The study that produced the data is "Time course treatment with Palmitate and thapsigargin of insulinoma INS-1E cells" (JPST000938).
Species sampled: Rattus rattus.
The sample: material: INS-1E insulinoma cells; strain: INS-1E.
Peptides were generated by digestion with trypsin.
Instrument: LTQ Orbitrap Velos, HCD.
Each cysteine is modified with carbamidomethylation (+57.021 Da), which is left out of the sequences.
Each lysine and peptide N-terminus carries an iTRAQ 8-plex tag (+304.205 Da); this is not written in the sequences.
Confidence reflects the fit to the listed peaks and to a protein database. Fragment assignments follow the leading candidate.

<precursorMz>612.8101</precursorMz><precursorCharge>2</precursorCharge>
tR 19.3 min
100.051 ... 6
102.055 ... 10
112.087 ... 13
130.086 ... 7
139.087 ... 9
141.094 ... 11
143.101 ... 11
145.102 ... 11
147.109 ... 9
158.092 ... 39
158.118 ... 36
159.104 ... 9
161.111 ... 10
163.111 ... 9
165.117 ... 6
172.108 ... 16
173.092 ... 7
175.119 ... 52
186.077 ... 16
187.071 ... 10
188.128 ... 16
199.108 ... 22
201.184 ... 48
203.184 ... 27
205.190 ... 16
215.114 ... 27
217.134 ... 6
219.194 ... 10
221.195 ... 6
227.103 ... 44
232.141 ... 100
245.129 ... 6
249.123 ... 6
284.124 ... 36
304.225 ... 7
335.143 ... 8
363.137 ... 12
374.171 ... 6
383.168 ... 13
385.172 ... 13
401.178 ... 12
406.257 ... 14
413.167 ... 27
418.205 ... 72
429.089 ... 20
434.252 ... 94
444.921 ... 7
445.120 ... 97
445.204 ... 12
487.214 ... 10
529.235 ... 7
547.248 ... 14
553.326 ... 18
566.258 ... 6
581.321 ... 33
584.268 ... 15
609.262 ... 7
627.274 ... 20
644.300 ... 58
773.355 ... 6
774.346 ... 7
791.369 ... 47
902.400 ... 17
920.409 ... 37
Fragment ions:
- 175.119: y1+ +R
- 232.141: y2+ +G
- 418.205: y4+ +GE
- 547.248: y5+ +E
- 644.300: y6+ +P
- 791.369: y7+ +F
- 434.252: b1+ +E
- 581.321: b2+ +F
- 158.092: y1-NH3+
- 215.114: y2-NH3+
- 401.178: y4-NH3+
- 529.235: y5-H2O+
- 627.274: y6-NH3+
- 773.355: y7-H2O+
- 774.346: y7-NH3+
- 406.257: a1+
- 553.326: a2+
- 187.071: EG internal
- 199.108: PE-CO internal
- 217.134: FP-CO internal
- 227.103: PE internal
- 245.129: FP internal
- 284.124: PEG internal
- 374.171: FPE internal
- 413.167: PEGE internal
- 102.055: Imm-E
- 112.087: Imm-R-NH3
Best hit: EFPEGEGR [99%]
Molecular formula: C46[13C]7H81N14[15N]O18
Monoisotopic mass: 1223.6089 Da
Precursor mass error: -2.7 ppm
Backbone bonds with an ion: 6 of 7
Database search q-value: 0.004
Source protein: Interferon-induced, double-stranded RNA-activated protein kinase (Eif2ak2, Q63184)
Location: 50-57
Precursor neutral mass: 1223.606 Da
Order not fixed by the main ion series: G5-E6